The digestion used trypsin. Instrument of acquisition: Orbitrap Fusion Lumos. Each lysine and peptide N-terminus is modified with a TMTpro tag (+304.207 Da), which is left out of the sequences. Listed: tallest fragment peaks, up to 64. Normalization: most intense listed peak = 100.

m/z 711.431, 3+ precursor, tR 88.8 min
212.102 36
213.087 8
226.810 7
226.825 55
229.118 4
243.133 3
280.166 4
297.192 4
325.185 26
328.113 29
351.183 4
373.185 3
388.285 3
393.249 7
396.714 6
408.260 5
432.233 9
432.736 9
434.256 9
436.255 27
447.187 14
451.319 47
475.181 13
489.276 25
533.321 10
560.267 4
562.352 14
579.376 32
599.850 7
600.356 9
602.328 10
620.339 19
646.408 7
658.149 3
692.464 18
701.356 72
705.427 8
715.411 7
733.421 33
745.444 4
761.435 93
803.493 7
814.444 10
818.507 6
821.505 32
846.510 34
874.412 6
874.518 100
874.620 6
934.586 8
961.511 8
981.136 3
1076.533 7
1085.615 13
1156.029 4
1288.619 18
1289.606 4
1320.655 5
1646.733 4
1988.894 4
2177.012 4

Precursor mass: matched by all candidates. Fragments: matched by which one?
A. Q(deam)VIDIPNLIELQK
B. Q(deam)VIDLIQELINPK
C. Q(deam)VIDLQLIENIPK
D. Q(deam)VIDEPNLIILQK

Option A, Q(deam)VIDIPNLIELQK. The b and y ion matches total 11 for A, 6 for B, 6 for C and 7 for D.

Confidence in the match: confident, 99%
Interpreted peaks:
874.52 b5
761.44 b4
451.32 y1
212.10 int(PN)
821.51 y4
579.38 y2
325.19 int(IPN)
692.46 y3
562.35 y2-NH3
1085.62 b7
533.32 b2
434.26 b1
705.43 precursor-H2O(3+)
934.59 y5
803.49 y4-H2O
646.41 b3
229.12 int(ID)
243.13 int(IE)